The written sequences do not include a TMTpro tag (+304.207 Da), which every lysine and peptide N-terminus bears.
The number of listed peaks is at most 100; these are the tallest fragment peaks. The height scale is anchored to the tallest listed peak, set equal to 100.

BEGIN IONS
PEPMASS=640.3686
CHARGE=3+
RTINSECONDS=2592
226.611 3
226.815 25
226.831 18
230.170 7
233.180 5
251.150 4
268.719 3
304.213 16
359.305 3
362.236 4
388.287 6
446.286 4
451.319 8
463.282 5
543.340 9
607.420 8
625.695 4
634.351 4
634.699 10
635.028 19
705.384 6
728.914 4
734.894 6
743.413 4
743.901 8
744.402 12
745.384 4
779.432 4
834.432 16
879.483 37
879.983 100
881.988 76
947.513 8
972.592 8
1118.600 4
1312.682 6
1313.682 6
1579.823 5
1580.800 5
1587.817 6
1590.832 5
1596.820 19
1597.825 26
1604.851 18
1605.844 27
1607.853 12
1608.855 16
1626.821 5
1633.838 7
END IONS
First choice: GTGNAEIHLDRK
Estimated confidence: 0.99
Modified residues: only the fixed ones; Elemental formula: C70[13C]14H141N21[15N]4O25; Error: -2.2 ppm; Explained intensity: 24%; Backbone bonds with an ion: 8 of 11; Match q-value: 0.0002; Order taken from the database: G3-N4, H8-D10
What each peak is: 304.213 -> y2^2, 362.236 -> b1, 451.319 -> y1, 463.282 -> b2, 543.340 -> y6^2, 607.420 -> y2, 634.351 -> b4, 634.699 -> p-NH3^3, 635.028 -> p-NH3^3+i, 705.384 -> b5, 728.914 -> y10^2, 734.894 -> b11^2, 779.432 -> y11^2, 834.432 -> b6, 947.513 -> b7, 972.592 -> y5, 1312.682 -> b10, 1313.682 -> b10+i

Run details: Sample: Bdellovibrio bacteriovorus HD100. Sample conditions: strain: HD100 and K-12 MG1655; material: cell pellet; genotype: wild type; medium: Ca/HEPES buffer. Proteolytic enzyme: trypsin. The instrument used was Orbitrap Fusion Lumos.